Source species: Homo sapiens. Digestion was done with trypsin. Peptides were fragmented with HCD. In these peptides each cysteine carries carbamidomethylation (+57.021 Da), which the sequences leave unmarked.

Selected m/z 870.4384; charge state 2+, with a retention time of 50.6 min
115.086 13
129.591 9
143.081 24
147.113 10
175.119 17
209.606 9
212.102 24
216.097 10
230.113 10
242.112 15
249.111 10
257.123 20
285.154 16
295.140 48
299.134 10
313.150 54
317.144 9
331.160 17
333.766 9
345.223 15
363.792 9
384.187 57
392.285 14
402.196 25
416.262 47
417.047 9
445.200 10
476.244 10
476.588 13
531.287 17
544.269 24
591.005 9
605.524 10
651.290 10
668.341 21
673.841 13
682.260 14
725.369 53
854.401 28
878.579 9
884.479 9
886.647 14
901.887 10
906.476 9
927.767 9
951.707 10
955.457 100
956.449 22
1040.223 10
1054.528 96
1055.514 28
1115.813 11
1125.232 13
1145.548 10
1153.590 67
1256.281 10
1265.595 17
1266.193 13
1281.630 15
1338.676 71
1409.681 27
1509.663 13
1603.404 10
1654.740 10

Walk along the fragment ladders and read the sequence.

Since the precursor at m/z 870.4384 has charge 2+, its neutral mass is 1738.862 Da.

y ladder from the C-terminus, baseline water + proton = 19.018:
y1 175.119: +156.101 = R
y3 345.223: +170.104 = a gap consistent with A + V, or G + L/I
y4 416.262: +71.039 = A
y5 531.287: +115.025 = D
y6 668.341: +137.054 = H
y7 725.369: +57.028 = G
y8 854.401: +129.032 = E
y9 955.457: +101.056 = T
y10 1054.528: +99.071 = V
y11 1153.590: +99.062 = V
y13 1338.676: +185.086 = a gap consistent with A + N, or G + Q
MH+ - last y ion: 401.19 = a gap that this step does not resolve

b series from the N-terminal end, starting value H+ (1.007):
b 143.081: +142.074 = perhaps A + A
b 230.113: +87.032 = S
b 331.160: +101.047 = T
b 402.196: +71.036 = A

Partial sequence: <142.074>STA<185.086>VVTEGHDA<170.104>R.

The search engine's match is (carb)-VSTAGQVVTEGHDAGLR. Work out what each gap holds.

Gap 142.074 -> (carb)-V (142.074)
Gap 185.086 -> GQ (185.080)
Gap 170.104 -> GL (170.106)
Its calculated mass is 1738.860 Da, and the precursor gives 1738.862.

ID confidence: near certain, 99%
Ions assigned:
- y(1), 175.119
- y(3), 345.223
- y(4), 416.262
- y(5), 531.287
- y(6), 668.341
- y(7), 725.369
- y(8), 854.401
- y(9), 955.457
- y(10), 1054.528
- y(11), 1153.590
- y(13), 1338.676
- b(1), 143.081
- b(2), 230.113
- b(3), 331.160
- b(4), 402.196
- b(2)-H2O, 212.102
- b(3)-H2O, 313.150
- b(4)-H2O, 384.187
- a(1), 115.086
- int AGQ, 257.123
- int GQV, 285.154
- int STAG, 317.144